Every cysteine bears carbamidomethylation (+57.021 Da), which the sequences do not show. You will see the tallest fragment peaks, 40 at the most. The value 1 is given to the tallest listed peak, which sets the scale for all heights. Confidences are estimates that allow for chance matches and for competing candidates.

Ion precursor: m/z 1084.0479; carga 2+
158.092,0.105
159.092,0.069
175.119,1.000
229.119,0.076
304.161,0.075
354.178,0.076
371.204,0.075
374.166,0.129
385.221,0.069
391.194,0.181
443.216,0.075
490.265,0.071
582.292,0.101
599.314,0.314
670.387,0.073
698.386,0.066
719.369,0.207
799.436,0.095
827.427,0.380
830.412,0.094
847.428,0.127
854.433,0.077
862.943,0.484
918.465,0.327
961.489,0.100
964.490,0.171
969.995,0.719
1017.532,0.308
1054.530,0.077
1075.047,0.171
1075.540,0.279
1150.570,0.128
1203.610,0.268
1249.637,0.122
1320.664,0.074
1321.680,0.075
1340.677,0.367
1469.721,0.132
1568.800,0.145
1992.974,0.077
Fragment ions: {"175.119": "y1", "304.161": "y2", "391.194": "y3", "490.265": "y4", "719.369": "y7", "847.428": "y8", "918.465": "y9", "1017.532": "y10", "1203.610": "y11", "1340.677": "y12", "1469.721": "y13", "1568.800": "y14", "862.943": "y15++", "969.995": "y17++", "229.119": "b2", "443.216": "b4", "599.314": "b5", "698.386": "b6", "827.427": "b7", "964.490": "b8", "1150.570": "b9", "1249.637": "b10", "1320.664": "b11", "1992.974": "b18", "158.092": "y1-NH3", "374.166": "y3-NH3", "830.412": "y8-NH3", "854.433": "y15-NH3++", "961.489": "y17-NH3++", "582.292": "b5-NH3", "670.387": "a6", "799.436": "a7", "1075.047": "prec-H2O++", "1075.540": "prec-NH3++", "371.204": "int. VDR", "385.221": "int. RVE", "159.092": "imm(W)"}
Putative peptide: LDVDRVEHWVAQGATVSER, probability 99%
Explained intensity: 97% | Bonds covered: 14 of 18 | Protein: Small ribosomal subunit protein bS16 (rpsP, B4EUW4) | Position in protein: 52-70 | Taxon: Proteus mirabilis | Residues whose order the peaks leave open: L1-D2, V3-D4, G13-T15

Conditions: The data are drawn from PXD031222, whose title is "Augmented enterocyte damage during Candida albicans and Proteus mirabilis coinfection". Species listed for the study: Candida albicans and Proteus mirabilis HI4320. The study asks why coinfection of enterocytes with Candida albicans and Proteus mirabilis causes more host cell damage than either microbe alone. For proteomics, P. mirabilis was grown in plain cell culture medium (KBM) or in Candida-conditioned KBM (CCM) for 5 h. Bacterial pellets (proteome) and supernatants (secretome) were analysed to compare hemolysin HpmA abundance. Conditions of this sample: strain: HI4320; medium: KBM cell culture medium; treatment: none (unconditioned medium); time: 5 h. Protease: trypsin. Mass spectrometer used: Q Exactive HF.